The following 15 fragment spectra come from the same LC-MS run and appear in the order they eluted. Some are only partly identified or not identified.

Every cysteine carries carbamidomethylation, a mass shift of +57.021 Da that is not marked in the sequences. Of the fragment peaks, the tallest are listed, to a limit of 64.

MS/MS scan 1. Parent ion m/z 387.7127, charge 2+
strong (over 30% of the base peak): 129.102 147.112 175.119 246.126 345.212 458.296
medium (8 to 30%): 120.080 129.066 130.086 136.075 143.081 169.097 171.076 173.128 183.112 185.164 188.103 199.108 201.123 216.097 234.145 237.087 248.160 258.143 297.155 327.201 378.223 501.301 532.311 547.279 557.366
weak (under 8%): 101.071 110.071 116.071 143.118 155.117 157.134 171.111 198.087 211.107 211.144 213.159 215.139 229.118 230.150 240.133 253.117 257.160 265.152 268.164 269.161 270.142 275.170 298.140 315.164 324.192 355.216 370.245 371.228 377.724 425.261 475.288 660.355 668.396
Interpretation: CIPAVSK (long shot)
Explained peaks: 147.112: y1+, 129.102: y1-H2O+, 246.126: a2+, 130.086: y1-NH3+, 501.301: y5+, 234.145: y2+

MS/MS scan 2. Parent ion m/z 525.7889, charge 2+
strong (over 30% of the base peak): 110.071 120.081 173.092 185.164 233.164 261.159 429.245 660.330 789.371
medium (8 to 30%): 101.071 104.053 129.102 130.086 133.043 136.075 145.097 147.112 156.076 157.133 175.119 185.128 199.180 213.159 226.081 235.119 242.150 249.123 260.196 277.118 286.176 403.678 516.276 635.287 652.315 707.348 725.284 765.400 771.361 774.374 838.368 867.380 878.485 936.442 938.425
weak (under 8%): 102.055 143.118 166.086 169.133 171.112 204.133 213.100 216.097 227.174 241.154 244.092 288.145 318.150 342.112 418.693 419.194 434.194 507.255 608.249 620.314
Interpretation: TAIQYLWR (long shot)
Explained peaks: 173.092: b2+, 286.176: b3+, 175.119: y1+, 145.097: a2+, 765.400: y5+, 878.485: y6+, 136.075: imm Y, 101.071: imm Q, 620.314: y4-NH3+

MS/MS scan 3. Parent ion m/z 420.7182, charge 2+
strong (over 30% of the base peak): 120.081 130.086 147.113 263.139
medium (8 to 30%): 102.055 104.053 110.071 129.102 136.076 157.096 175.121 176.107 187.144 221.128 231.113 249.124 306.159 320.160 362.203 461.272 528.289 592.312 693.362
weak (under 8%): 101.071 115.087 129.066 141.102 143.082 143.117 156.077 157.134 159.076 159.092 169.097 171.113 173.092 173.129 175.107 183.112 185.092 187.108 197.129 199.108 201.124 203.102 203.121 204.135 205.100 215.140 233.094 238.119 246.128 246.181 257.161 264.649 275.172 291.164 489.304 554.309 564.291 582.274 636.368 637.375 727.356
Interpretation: FTMVSQK (very likely)
PTMs: none | Formula: C37H61N9O11S
Explained peaks: 120.081: imm F, 147.113: y1+, 130.086: y1-NH3+, 129.102: y1-H2O+, 221.128: a2+, 592.312: y5+, 362.203: y3+, 693.362: y6+, 104.053: imm M, 461.272: y4+, 249.124: b2+, 231.113: b2-H2O+, 101.071: imm Q, 257.161: y2-H2O+, 275.172: y2+

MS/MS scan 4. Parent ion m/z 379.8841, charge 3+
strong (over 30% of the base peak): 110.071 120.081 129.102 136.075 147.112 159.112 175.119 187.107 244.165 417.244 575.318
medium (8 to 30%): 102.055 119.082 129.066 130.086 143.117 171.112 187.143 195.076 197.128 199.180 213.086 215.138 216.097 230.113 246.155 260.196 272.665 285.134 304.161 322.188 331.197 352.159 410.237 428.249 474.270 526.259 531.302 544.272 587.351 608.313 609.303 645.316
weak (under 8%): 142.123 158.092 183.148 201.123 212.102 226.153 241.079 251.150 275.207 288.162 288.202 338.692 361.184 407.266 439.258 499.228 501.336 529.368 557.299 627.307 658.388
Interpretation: no reliable match

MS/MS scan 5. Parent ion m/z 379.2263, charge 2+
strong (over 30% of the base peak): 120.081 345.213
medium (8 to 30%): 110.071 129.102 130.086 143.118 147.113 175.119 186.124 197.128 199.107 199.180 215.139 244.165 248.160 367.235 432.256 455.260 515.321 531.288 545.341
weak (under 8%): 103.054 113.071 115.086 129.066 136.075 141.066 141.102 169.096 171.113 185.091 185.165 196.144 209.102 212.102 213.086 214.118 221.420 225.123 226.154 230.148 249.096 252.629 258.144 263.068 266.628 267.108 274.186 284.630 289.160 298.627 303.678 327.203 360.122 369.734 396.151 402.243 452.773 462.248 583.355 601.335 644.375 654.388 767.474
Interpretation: ELGIPTK (likely)
Explained peaks: 345.213: y3+, 129.102: y1-H2O+, 147.113: y1+, 515.321: y5+, 215.139: a2+, 248.160: y2+, 130.086: y1-NH3+, 225.123: b2-H2O+, 327.203: y3-H2O+, 230.148: y2-H2O+

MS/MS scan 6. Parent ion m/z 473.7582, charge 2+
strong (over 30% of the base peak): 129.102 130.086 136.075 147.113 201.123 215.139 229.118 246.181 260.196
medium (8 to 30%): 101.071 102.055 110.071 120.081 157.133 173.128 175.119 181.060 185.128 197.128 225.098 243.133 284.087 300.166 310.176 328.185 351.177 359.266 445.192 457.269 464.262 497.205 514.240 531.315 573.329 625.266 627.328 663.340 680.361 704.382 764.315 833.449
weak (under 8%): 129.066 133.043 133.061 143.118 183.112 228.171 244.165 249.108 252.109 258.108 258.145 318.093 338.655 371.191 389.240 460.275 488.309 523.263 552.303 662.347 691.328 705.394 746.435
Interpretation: LETDVEIK (likely)
Explained peaks: 147.113: y1+, 129.102: y1-H2O+, 215.139: a2+, 130.086: y1-NH3+, 260.196: y2+, 704.382: y6+, 243.133: b2+, 102.055: imm E, 445.192: ETDV internal, 389.240: y3+, 488.309: y4+

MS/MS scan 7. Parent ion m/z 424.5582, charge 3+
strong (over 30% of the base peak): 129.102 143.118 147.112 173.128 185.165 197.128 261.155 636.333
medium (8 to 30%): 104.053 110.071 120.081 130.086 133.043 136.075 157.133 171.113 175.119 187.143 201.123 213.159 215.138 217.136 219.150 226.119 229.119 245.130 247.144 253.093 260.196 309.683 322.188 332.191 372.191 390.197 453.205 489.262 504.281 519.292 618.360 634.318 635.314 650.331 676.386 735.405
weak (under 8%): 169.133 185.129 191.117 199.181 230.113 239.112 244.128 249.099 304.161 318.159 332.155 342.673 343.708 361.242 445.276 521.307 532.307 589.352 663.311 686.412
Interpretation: not identified

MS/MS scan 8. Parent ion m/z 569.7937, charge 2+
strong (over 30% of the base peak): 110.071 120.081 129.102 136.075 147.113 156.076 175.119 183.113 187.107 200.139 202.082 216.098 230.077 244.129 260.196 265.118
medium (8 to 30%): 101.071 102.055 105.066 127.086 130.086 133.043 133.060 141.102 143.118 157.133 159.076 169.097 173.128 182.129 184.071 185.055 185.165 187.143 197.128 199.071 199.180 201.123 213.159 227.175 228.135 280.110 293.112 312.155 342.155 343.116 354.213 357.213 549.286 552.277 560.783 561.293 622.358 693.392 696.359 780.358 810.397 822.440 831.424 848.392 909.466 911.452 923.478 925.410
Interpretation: QVTNFSSDLK (very likely)
PTMs: none | Formula: C49H79N13O18
Explained peaks: 147.113: y1+, 129.102: y1-H2O+, 120.081: imm F, 200.139: a2+, 260.196: y2+, 911.452: y8+, 130.086: y1-NH3+, 560.783: precursor-H2O++, 101.071: a1+, 810.397: y7+, 228.135: b2+, 549.286: y5+, 357.213: y3-H2O+, 312.155: b3-NH3+, 696.359: y6+
Likely also present: NDSEASQFLK/2 at m/z 569.77, with 230.077: b2+, 622.358: y5+, 693.392: y6+, 822.440: y7+, 909.466: y8+

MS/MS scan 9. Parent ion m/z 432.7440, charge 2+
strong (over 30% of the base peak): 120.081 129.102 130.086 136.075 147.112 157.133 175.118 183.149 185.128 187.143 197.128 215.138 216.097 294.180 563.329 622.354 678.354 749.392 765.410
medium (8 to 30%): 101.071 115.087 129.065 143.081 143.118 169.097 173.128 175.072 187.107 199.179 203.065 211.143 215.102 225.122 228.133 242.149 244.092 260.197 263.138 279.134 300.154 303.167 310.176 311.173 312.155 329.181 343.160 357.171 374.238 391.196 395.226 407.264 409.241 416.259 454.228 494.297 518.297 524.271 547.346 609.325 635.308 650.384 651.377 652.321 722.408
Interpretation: VDYLNLK (likely)
Explained peaks: 147.112: y1+, 129.102: y1-H2O+, 136.075: imm Y, 130.086: y1-NH3+, 765.410: y6+, 650.384: y5+, 187.107: a2+, 260.197: y2+, 215.102: b2+, 374.238: y3+, 391.196: YLN internal

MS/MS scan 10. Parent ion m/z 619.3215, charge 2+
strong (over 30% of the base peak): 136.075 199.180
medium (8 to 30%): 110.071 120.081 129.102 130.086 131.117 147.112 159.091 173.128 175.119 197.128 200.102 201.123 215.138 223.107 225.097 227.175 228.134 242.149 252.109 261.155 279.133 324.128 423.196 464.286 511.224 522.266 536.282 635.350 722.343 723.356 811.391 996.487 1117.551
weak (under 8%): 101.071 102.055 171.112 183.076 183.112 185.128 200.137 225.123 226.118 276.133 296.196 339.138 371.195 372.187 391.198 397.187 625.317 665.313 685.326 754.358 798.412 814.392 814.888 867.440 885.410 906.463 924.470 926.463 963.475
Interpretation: LQELEIDYSK (very likely)
PTMs: none | Formula: C55H88N12O20
Explained peaks: 136.075: imm Y, 129.102: y1-H2O+, 147.112: y1+, 242.149: b2+, 130.086: y1-NH3+, 996.487: y8+, 867.440: y7+, 225.123: b2-NH3+, 371.195: b3+, 625.317: y5+, 102.055: imm E, 754.358: y6+, 101.071: imm Q
Likely also present: EGHVVIYSSYGEFQNK/3 at m/z 619.63, with 261.155: y2+, 324.128: b3+, 423.196: b4+, 522.266: b5+, 536.282: y4+, 635.350: b6+, 722.343: y6+, 798.412: b7+, 885.410: y7+

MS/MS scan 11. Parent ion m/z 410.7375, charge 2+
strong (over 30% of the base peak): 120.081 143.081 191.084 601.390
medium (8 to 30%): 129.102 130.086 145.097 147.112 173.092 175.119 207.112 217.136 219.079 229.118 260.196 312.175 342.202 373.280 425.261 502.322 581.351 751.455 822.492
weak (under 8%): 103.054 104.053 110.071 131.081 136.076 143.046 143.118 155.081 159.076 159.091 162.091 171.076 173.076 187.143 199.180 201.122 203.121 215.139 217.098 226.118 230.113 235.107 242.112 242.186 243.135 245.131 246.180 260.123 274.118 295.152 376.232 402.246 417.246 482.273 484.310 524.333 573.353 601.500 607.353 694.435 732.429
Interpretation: SMVELLK picked at isotope +1 (very likely)
PTMs: none | Formula: C36H66N8O11S
Explained peaks: 191.084: a2+, 601.390: y5+, 342.202: VEL internal, 219.079: b2+, 129.102: y1-H2O+, 147.112: y1+, 260.196: y2+, 502.322: y4+, 373.280: y3+, 130.086: y1-NH3+, 104.053: imm M, 732.429: y6+, 484.310: y4-H2O+, 242.186: y2-H2O+

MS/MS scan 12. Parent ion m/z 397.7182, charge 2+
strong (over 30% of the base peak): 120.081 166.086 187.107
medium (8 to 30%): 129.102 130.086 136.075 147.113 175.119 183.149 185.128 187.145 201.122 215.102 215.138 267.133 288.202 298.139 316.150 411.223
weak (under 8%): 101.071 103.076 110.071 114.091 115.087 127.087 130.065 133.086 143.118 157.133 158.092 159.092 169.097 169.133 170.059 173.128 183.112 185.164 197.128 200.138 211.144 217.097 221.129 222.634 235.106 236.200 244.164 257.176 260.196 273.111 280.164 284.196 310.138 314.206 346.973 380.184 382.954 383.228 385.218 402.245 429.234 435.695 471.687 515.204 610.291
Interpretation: unidentified

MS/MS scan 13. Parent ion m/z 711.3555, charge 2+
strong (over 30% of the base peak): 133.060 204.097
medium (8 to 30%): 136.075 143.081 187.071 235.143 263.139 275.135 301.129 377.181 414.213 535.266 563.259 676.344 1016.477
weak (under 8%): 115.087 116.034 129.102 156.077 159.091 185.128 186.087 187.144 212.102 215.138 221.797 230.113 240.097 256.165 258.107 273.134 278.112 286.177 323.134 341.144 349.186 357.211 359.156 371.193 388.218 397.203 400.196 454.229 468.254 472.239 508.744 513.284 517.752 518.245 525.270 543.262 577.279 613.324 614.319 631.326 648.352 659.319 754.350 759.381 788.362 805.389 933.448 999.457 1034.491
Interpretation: no peptide assigned

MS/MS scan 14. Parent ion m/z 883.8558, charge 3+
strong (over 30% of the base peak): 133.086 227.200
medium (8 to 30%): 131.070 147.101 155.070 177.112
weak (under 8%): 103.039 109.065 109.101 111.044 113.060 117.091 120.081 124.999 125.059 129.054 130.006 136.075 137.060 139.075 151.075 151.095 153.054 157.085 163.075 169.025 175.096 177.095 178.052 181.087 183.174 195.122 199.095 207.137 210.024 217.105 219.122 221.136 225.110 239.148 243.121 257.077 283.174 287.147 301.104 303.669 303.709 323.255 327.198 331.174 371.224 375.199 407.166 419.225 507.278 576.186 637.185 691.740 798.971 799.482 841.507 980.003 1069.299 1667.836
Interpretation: not identified

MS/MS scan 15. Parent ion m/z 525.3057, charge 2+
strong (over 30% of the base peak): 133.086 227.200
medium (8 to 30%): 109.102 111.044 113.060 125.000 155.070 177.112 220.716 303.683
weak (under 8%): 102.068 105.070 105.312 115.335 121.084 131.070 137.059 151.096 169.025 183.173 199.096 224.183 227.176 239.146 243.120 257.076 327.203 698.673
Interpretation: not identified

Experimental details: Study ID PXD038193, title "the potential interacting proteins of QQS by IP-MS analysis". This one is from Arabidopsis thaliana. Sample conditions: material: anthers; time: flower stage 12-15; genotype: QQS overexpression (35S:QQS-Flag); extract: anti-FLAG immunoprecipitation. Digestion: trypsin. How were the spectra acquired? On LTQ, using HCD.